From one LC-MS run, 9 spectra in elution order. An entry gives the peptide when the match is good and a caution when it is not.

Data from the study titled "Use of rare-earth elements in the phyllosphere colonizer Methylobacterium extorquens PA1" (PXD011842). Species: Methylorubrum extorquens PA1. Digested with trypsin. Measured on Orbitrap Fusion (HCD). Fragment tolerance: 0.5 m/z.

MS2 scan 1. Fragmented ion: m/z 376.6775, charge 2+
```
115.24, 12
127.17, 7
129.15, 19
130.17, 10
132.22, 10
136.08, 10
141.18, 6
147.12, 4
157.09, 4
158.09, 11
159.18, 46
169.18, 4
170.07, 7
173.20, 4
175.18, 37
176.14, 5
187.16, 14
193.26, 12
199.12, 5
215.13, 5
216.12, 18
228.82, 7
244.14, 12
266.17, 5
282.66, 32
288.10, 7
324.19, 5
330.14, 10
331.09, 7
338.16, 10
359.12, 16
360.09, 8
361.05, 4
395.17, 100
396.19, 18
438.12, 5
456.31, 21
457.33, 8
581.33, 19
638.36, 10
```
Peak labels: 395.17 is y_3, 159.18 is imm(W), 175.18 is y_1, 581.33 is y_4, 396.19 is y_3 13C, 115.24 is b_2, 158.09 is y_1-NH3, 338.16 is y_2, 136.08 is imm(Y), 638.36 is y_5, 157.09 is y_1-H2O
Peptide: GGGWGYR - 98%
Modifications: none
Molecular formula: C34H45N11O9
Order not fixed by the main ion series: none

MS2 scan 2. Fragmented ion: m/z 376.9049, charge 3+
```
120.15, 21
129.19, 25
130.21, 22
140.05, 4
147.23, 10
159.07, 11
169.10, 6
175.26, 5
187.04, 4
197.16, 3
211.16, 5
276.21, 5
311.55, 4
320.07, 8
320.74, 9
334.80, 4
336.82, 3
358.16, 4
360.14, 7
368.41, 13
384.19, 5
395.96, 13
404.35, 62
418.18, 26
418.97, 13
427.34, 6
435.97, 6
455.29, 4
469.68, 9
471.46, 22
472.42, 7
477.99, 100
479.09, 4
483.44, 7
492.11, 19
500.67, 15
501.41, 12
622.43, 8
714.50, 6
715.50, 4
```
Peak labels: 477.99 is y_9-H2O^2+, 418.18 is b_8^2+, 129.19 is a_1 or y_1-H2O, 120.15 is imm(F), 492.11 is b_9^2+, 147.23 is y_1, 622.43 is b_6-NH3, 384.19 is b_4, 276.21 is y_2-H2O
Peptide: RGLGVRPVFK - 99%
Modifications: none
Molecular formula: C52H89N17O11
Order not fixed by the main ion series: R1-G4, V5-V8

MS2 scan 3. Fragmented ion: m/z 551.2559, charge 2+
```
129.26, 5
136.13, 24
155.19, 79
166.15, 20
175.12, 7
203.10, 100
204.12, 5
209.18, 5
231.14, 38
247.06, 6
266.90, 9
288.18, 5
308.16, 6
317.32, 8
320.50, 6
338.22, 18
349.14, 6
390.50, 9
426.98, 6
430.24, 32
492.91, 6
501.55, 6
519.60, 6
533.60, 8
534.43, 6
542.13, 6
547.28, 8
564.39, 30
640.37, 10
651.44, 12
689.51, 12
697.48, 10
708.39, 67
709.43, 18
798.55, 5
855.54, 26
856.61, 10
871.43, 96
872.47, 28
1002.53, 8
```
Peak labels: 203.10 is a_2, 871.43 is y_7, 708.39 is y_6, 231.14 is b_2, 564.39 is y_4, 872.47 is y_7 13C, 136.13 is imm(Y), 338.22 is y_2, 709.43 is y_6 13C, 651.44 is y_5, 1002.53 is y_8, 317.32 is y_5-H2O^2+, 547.28 is y_4-NH3, 175.12 is y_1, 492.91 is y_8-H2O^2+
Peptide: VMYGSPEYR - 99%
Modifications: none
Molecular formula: C49H72N12O15S
Order not fixed by the main ion series: P6-E7

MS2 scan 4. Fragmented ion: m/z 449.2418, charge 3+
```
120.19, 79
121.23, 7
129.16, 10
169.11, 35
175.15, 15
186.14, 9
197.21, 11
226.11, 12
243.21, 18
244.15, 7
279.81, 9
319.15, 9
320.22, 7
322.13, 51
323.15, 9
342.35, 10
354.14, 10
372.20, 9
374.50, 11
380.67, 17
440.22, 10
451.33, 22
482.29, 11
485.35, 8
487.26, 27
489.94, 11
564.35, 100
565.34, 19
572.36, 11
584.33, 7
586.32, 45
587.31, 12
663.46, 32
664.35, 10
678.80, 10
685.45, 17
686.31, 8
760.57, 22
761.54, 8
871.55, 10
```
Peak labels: 564.35 is y_4, 120.19 is imm(F), 322.13 is y_2, 586.32 is b_5 or b_10^2+, 663.46 is y_5, 487.26 is b_4, 451.33 is y_3, 760.57 is y_6, 565.34 is y_4 13C, 243.21 is b_2, 380.67 is y_6^2+, 175.15 is y_1, 226.11 is b_2-NH3 or y_3^2+, 664.35 is y_5 13C, 342.35 is b_6^2+, 761.54 is y_6 13C
Peptide: NKDEVPVLEFR - 98%
Modifications: none
Molecular formula: C60H96N16O19
Order not fixed by the main ion series: N1-K2, D3-E4

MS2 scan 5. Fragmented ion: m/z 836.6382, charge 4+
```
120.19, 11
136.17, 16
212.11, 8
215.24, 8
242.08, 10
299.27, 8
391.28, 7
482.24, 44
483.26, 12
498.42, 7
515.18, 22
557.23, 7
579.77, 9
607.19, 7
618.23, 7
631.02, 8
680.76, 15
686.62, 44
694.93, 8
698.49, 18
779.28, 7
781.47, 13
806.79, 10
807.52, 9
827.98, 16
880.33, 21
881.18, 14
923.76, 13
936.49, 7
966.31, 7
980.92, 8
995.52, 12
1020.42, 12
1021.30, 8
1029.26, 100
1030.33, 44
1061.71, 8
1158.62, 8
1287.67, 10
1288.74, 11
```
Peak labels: 1029.26 is y_19^2+, 482.24 is y_4, 686.62 is y_19^3+, 880.33 is y_16^2+ or b_9, 698.49 is y_6, 136.17 is imm(Y), 923.76 is y_17^2+, 781.47 is b_8, 1020.42 is y_19-H2O^2+ or y_19-NH3^2+, 483.26 is y_4 13C, 995.52 is b_10, 120.19 is imm(F), 806.79 is y_15^2+, 242.08 is y_4^2+, 1287.67 is b_12, 579.77 is b_11^2+, 1158.62 is b_11, 498.42 is b_10^2+, 391.28 is b_8^2+
Peptide: TDGNHGAQVDYEPNSFGGPKQDPSFSEPPLR - 90%
Modifications: none
Molecular formula: C145H211N41O51
Order not fixed by the main ion series: T1-Q8, V9-D10, P13-N14, S15-F16, G17-F25, S26-E27, P28-R31

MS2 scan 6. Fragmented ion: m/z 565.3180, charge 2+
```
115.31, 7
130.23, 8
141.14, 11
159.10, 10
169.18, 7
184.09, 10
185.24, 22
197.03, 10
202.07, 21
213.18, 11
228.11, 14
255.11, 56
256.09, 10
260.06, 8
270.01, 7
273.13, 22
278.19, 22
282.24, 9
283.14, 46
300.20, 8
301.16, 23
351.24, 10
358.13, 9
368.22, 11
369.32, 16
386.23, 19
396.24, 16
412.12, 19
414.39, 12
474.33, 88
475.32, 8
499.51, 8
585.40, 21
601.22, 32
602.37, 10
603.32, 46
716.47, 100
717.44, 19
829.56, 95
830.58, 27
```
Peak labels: 716.47 is y_6, 829.56 is y_7, 474.33 is y_4, 283.14 is b_4-H2O, 603.32 is y_5, 830.58 is y_7 13C, 301.16 is b_4, 278.19 is y_2, 273.13 is a_4, 202.07 is b_3, 717.44 is y_6 13C, 396.24 is b_5-H2O, 414.39 is b_5, 184.09 is b_3-H2O, 475.32 is y_4 13C, 130.23 is y_1-NH3, 260.06 is y_2-H2O
Peptide: GGSVLLEPVMK - 99%
Modifications: none
Molecular formula: C50H88N12O15S
Order not fixed by the main ion series: G1-S3, P8-V9, M10-K11

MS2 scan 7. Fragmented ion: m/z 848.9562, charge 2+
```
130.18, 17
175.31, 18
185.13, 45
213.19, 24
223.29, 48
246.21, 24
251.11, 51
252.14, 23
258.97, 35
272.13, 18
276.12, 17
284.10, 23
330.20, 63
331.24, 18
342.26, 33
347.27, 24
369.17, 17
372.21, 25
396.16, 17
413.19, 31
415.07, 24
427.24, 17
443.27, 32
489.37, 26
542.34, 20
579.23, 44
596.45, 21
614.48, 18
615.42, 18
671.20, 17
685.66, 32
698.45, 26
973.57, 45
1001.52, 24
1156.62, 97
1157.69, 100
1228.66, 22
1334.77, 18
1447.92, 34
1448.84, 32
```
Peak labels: 251.11 is b_2, 223.29 is a_2, 685.66 is y_7, 246.21 is y_2, 347.27 is b_3-NH3, 596.45 is y_6-H2O, 542.34 is b_10^2+, 614.48 is y_6, 175.31 is y_1, 427.24 is y_9-H2O^2+
Peptide: HLLAYVESVAPAEAAR - 90%
Modifications: none
Molecular formula: C76H121N21O23
Order not fixed by the main ion series: H1-L2, L3-V9, P11-A14

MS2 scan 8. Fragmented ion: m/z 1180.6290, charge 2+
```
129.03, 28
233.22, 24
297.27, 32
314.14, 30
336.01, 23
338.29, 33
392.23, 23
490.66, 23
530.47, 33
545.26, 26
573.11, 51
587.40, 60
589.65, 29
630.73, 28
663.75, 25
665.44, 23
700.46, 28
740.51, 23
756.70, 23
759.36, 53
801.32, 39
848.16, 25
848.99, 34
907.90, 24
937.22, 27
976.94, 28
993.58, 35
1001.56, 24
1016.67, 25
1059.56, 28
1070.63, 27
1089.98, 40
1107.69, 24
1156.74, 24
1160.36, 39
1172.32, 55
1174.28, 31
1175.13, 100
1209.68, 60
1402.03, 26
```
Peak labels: 587.40 is y_7, 759.36 is b_7-NH3, 530.47 is y_6, 297.27 is b_3-NH3, 314.14 is b_3, 129.03 is y_1-H2O, 700.46 is y_8, 1107.69 is y_23-H2O^2+
Peptide: QGQYLDALASSSQVIVLGPAGTGK - 60%

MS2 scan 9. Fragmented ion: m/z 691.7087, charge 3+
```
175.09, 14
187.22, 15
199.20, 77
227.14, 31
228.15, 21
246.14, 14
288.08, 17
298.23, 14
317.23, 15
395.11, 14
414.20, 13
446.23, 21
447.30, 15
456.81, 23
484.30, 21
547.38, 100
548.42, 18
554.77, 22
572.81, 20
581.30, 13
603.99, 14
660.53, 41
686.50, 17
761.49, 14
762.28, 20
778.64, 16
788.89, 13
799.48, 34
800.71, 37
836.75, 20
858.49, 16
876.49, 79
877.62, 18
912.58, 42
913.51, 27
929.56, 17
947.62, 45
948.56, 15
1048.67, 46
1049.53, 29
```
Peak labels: 547.38 is y_5, 876.49 is y_8, 199.20 is a_2, 1048.67 is y_10, 947.62 is y_9, 912.58 is b_9, 660.53 is y_6, 799.48 is b_8, 227.14 is b_2, 1049.53 is y_10 13C, 913.51 is b_9 13C, 446.23 is y_4, 548.42 is y_5 13C, 877.62 is y_8 13C, 929.56 is y_9-H2O, 858.49 is y_8-H2O, 948.56 is y_9 13C, 317.23 is y_3, 246.14 is y_2, 175.09 is y_1, 761.49 is y_7, 298.23 is b_3, 581.30 is y_11^2+
Peptide: ILAESGLDLITADTLTEAAR - 99%
Modifications: none
Molecular formula: C89H153N23O33
Order not fixed by the main ion series: E4-D8